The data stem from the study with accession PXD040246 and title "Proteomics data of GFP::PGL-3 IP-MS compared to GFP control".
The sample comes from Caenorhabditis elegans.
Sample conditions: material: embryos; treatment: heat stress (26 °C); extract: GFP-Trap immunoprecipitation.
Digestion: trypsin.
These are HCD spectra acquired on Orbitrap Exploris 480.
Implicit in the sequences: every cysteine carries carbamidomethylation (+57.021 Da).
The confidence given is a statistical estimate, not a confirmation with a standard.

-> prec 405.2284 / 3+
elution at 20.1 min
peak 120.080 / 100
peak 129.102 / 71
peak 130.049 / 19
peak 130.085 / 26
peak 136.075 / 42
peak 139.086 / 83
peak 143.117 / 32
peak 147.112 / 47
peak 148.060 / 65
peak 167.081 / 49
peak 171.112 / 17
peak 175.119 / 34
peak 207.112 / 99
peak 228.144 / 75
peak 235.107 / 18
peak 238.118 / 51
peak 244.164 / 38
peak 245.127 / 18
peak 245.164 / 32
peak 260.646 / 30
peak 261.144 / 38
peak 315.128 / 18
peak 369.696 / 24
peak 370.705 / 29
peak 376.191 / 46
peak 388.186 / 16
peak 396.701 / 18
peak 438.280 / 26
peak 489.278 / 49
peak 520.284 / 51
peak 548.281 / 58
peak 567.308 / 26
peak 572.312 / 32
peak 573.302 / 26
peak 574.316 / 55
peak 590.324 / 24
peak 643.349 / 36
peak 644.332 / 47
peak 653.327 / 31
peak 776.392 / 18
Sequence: RAPLTDYHLK, 90%
Molecular formula: C55H88N16O15
Mass error: +1.5 ppm
Intensity explained: 22%
Bond coverage: 3 of 9
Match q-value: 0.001
Source protein: Bromo domain-containing protein (swsn-9, Q17581)
Position in protein: 95-104
Species: Caenorhabditis elegans
Stretches of unproven order: R1-A2, P3-L4, T5-L9
Peaks accounted for:
y1-H2O: 129.102
y1-NH3: 130.085
imm Y: 136.075
y1: 147.112
b2: 228.144
b4: 438.280
y9-H2O++: 520.284
y6: 776.392